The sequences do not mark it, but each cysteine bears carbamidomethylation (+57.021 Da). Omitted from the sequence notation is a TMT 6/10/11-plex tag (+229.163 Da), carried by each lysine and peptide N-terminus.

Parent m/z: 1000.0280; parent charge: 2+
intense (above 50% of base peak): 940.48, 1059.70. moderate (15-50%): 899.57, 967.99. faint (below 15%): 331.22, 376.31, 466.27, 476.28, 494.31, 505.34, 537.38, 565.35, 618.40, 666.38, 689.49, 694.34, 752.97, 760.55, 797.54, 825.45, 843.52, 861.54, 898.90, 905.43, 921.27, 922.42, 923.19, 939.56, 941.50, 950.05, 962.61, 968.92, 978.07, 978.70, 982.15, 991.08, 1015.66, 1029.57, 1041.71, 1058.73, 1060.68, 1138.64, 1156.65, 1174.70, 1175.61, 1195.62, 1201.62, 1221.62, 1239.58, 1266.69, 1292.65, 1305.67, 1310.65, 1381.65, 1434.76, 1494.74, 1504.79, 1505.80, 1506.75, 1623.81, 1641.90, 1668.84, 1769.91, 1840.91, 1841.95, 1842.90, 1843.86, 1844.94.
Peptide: TYAEMDPTTAALEK - confident
Molecular formula: C82[13C]8H145N17[15N]2O29S; Monoisotopic mass: 1998.0385 Da; Bonds covered: 12 of 13; Protein: Histone acetyltransferase KAT8 (KAT8, Q9H7Z6); Protein positions: 155-168; Taxon: Homo sapiens; Measured neutral mass: 1998.041 Da
Peak assignments: 376.31 -> y1 | 505.34 -> y2 | 618.40 -> y3 | 689.49 -> y4 | 760.55 -> y5 | 861.54 -> y6 | 1059.70 -> y8 | 1174.70 -> y9 | 1305.67 -> y10 | 1434.76 -> y11 | 1505.80 -> y12 | 1668.84 -> y13 | 331.22 -> b1 | 494.31 -> b2 | 565.35 -> b3 | 694.34 -> b4 | 825.45 -> b5 | 940.48 -> b6 | 1138.64 -> b8 | 1239.58 -> b9 | 1310.65 -> b10 | 1381.65 -> b11 | 1494.74 -> b12 | 1623.81 -> b13 | 1041.71 -> y8-H2O | 1156.65 -> y9-H2O | 476.28 -> b2-H2O | 1221.62 -> b9-H2O | 1292.65 -> b10-H2O | 466.27 -> a2 | 537.38 -> a3 | 666.38 -> a4 | 991.08 -> precursor-H2O++ | 941.50 -> b6 M+1 | 1060.68 -> y8 M+1 | 1175.61 -> y9 M+1 | 1506.75 -> y12 M+1

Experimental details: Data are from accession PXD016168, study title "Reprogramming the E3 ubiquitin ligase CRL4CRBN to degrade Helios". The sample was prepared from Homo sapiens. Protease for the digest: trypsin. MS2 spectra: CID, acquired on Orbitrap Fusion Lumos. The fragment scans are low resolution (about ±0.5 m/z).